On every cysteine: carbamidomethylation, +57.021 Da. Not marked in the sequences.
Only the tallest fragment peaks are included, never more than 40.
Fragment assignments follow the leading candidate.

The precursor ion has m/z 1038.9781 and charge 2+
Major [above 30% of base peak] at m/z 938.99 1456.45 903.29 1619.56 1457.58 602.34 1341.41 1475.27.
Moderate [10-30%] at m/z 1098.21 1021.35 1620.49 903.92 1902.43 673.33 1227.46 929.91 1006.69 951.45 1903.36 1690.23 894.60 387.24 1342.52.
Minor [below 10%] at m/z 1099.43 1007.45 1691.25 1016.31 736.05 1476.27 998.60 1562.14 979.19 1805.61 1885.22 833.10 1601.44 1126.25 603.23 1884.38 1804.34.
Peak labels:
387.24 y3
602.34 y5
673.33 y6
951.45 y8
1227.46 y10
1341.41 y11
1456.45 y12
1619.56 y13
1805.61 y14
903.29 y14^2
938.99 y15^2
736.05 b6
979.19 b8
1126.25 b9
1475.27 b12
1902.43 b16
1601.44 y13-H2O
929.91 y15-H2O^2
833.10 b7-NH3
1884.38 b16-H2O
1098.21 y9 or a9
1342.52 y11 M+1
1457.58 y12 M+1
1476.27 b12 M+1
1620.49 y13 M+1
1885.22 b16-H2O M+1
1903.36 b16 M+1
Sequence: TVAWYDNEM[+15.9949]S[+27.9949]YASQLVR
Certainty: 90%
PTMs: oxidation on M9 and formylation on S10
Precursor error: +7.6 ppm
Intensity explained: 81%
Bonds covered: 12 of 16
Protein: Glyceraldehyde-3-phosphate dehydrogenase (C8U37_105161, A0A2T5IN64)
Organism: Trichococcus patagoniensis
Neutral mass: 2075.942 Da
Residues whose order the peaks leave open: T1-V2, S10-Y11, S13-Q14, L15-V16

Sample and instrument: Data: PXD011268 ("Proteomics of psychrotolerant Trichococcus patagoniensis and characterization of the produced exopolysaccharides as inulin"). Species: Trichococcus patagoniensis. Cells lysed by French press; 40 µg protein run briefly on SDS gel, Coomassie stained, reduced and carbamidomethylated, cut into 4 slices, in-gel trypsin digestion; nanoLC–LTQ-Orbitrap XL MS/MS. Recorded for this sample: strain: DSM 18806T; material: cells; treatment: growth at 0 °C; extract: French press lysate, in-gel tryptic digest; fraction: gel slice c. Digestion protease: trypsin. Ion dissociation was performed by CID. Expect fragment mass errors of up to 0.5 m/z.